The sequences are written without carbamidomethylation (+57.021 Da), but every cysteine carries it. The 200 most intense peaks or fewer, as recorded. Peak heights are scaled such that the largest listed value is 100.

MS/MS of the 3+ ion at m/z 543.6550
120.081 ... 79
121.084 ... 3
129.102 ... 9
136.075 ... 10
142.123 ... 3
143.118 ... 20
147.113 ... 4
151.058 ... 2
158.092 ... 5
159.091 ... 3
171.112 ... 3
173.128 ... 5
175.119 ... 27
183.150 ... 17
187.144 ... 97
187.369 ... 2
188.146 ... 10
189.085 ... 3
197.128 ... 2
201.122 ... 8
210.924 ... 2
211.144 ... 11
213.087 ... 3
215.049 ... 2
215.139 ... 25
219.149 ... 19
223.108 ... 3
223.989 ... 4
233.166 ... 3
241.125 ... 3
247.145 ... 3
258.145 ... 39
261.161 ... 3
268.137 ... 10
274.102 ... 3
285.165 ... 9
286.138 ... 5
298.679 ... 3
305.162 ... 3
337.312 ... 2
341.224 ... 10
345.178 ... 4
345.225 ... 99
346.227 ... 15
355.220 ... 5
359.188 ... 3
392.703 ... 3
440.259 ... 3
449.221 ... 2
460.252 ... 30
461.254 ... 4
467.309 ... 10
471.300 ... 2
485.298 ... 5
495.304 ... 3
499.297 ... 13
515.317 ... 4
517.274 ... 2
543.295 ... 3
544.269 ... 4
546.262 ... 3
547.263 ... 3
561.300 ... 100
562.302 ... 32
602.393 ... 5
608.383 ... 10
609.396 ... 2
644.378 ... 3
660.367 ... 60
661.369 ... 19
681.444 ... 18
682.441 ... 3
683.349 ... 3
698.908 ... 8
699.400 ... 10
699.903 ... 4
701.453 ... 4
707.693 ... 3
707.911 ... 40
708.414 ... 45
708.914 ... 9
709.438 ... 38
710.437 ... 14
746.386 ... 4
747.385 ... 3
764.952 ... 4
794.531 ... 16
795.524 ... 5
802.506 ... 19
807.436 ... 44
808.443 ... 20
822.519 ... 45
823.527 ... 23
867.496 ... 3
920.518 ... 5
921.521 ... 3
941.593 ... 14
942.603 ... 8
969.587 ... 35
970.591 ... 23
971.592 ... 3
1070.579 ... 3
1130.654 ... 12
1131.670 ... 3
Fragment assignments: 120.081 Imm-F, 121.084 Imm-F isotope, 143.118 int(GL-CO), 158.092 y1-NH3, 171.112 int(GL), 173.128 int(VT-CO), 175.119 y1, 183.150 int(PI-CO), 187.144 a2, 188.146 a2 isotope, 197.128 b2-H2O, 201.122 int(VT), 211.144 int(PI), 215.139 b2, 219.149 int(FV-CO), 233.166 int(LF-CO), 247.145 int(FV), 261.161 int(LF), 274.102 int(TDG), 285.165 int(QR), 286.138 int(DGL), 298.679 b5^2, 345.225 y3, 346.227 y3 isotope, 355.220 b6^2, 460.252 y4, 461.254 y4 isotope, 471.300 int(PILF), 485.298 b8^2, 495.304 int(LQRP), 499.297 b4, 561.300 y5, 562.302 y5 isotope, 660.367 y6, 661.369 y6 isotope, 681.444 a6, 698.908 y12-H2O^2, 699.400 y12-NH3^2, 699.903 y12-NH3^2 isotope, 707.911 y12^2, 708.414 y12^2 isotope, 708.914 y12^2 2nd isotope, 709.438 b6, 710.437 b6 isotope, 807.436 y7, 808.443 y7 isotope, 822.519 b7, 823.527 b7 isotope, 920.518 y8, 921.521 y8 isotope, 941.593 a8, 942.603 a8 isotope, 969.587 b8, 970.591 b8 isotope, 971.592 b8 2nd isotope, 1130.654 y10
Possible sequences:
#1 TLQRPILFVTDGLR - high
Modifications: none
Monoisotopic mass: 1627.9410 Da
Precursor mass error: +1.3 ppm
Protein's organism: Verticillium dahliae
Residues the ladder does not order: T1-L2, Q3-R4, G12-L13

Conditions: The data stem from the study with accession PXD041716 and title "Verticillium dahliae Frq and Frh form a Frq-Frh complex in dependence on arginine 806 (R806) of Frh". The sample derives from Verticillium dahliae JR2. Experimental condition: strain: JR2; material: mycelium; medium: simulated xylem medium (liquid); time: 2 days. Proteins were digested with trypsin. MS2 spectra: HCD, acquired on Q Exactive HF.